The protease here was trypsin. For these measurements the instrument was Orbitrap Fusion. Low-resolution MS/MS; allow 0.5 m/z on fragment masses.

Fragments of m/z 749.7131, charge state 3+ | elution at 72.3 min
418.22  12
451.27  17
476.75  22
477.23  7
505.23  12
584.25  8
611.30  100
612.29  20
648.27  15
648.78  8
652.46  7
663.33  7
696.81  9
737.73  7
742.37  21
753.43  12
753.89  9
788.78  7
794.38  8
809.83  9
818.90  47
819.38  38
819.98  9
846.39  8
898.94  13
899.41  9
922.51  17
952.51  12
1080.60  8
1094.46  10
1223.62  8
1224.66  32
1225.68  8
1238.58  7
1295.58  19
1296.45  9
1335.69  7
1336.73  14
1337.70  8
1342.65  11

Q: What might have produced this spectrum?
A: (tmtpro)-IDTC(cam)QGDSGGPLMC(cam)K(tmtpro)
Estimated probability: 99%
Alternatives: none close

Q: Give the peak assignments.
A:
- 418.22: b1
- 451.27: y1
- 476.75: y5++
- 505.23: y6++ or a2
- 611.30: y2
- 612.29: y2 iso1
- 648.27: b10++
- 663.33: y10++
- 696.81: b11++
- 742.37: y3
- 753.43: b12++
- 794.38: b4
- 809.83: b13-H2O++
- 818.90: b13++
- 898.94: b14++
- 922.51: b5
- 952.51: y5
- 1094.46: b7
- 1238.58: b9
- 1295.58: b10
- 1296.45: b10 iso1